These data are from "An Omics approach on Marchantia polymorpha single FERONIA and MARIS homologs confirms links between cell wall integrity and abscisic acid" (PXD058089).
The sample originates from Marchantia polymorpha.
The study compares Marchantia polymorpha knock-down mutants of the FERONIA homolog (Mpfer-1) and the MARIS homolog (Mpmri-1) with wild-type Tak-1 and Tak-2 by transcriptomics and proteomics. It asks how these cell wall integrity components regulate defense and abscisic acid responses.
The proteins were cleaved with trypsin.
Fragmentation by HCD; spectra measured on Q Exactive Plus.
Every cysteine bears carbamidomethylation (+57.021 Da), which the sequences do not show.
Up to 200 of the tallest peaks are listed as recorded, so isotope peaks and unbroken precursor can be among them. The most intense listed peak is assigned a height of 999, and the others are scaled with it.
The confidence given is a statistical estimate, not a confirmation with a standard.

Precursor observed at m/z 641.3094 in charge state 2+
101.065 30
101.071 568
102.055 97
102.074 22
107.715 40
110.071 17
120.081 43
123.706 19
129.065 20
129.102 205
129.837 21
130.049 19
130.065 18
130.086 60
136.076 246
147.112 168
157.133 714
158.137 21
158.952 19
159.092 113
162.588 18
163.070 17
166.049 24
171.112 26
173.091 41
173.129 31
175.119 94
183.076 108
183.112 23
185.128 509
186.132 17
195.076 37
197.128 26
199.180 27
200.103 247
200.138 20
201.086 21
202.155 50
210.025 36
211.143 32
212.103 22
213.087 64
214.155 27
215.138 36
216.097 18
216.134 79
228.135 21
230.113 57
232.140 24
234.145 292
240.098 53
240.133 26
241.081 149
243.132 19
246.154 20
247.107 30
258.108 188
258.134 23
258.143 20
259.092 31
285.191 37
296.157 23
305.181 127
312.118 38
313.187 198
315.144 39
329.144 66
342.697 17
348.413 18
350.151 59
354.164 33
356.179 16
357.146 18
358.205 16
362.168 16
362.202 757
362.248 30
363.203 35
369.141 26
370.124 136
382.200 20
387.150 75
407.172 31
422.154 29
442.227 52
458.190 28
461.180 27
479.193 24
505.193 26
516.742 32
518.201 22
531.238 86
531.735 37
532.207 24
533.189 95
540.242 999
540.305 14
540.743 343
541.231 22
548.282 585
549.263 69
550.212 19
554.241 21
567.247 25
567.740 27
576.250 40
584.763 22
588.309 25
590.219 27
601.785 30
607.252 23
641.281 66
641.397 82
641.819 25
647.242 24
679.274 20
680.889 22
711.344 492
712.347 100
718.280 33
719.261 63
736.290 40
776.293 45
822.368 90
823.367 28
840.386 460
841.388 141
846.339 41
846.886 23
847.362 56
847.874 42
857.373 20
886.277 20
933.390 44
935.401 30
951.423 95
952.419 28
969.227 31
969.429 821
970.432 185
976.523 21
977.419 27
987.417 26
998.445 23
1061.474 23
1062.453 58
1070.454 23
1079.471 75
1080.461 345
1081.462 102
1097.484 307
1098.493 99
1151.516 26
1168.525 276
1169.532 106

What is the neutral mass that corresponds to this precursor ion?
(m/z − 1.00728) × 2 = 1280.604 Da.

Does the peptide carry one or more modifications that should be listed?
No reportable modification.

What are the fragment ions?
147.11: y1
234.15: y2
305.18: y3
362.20: y4
548.28: y5
711.34: y6
356.18: y6^2
840.39: y7
969.43: y8
1097.48: y9
1168.53: y10
584.76: y10^2
185.13: b2
313.19: b3
442.23: b4
129.10: y1-H2O
130.09: y1-NH3
216.13: y2-H2O
822.37: y7-H2O
951.42: y8-H2O
1079.47: y9-H2O
1080.46: y9-NH3
540.24: y9-H2O^2
576.25: y10-NH3^2
296.16: b3-NH3
554.24: b5-NH3
157.13: a2
285.19: a3
129.07: GA internal
200.10: AQ internal
216.10: GAS internal
230.11: QE-CO internal
240.10: QE-H2O internal
241.08: EE-H2O internal
258.11: QE internal
259.09: EE internal
315.14: WGA internal
329.14: AQE internal
350.15: YW internal
369.14: QEE-H2O internal
387.15: QEE internal
407.17: YWG internal
422.15: EEY internal
458.19: AQEE internal
461.18: EYW-H2O internal
479.19: EYW internal
550.21: QEEY internal
101.07: imm(Q)
102.06: imm(E)
136.08: imm(Y)
159.09: imm(W)
102.07: imm(Q) 13C
158.14: a2 13C
186.13: b2 13C
363.20: y4 13C
540.74: y9-H2O^2 13C
712.35: y6 13C
823.37: y7-H2O 13C
841.39: y7 13C
952.42: y8-H2O 13C
970.43: y8 13C
1081.46: y9-NH3 13C
1098.49: y9 13C
1169.53: y10 13C

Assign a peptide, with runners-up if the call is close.
LAQEEYWGASK [very high, 99%]

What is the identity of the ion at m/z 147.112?
The signal at m/z 147.112 corresponds to y1, namely the last residue (K), charge 1+.

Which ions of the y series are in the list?
y1, y2, y3, y4, y5, y6, y7, y8, y9 and y10.

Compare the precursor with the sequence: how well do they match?
Referenced to the computed m/z of 641.3091, the error is +0.4 ppm.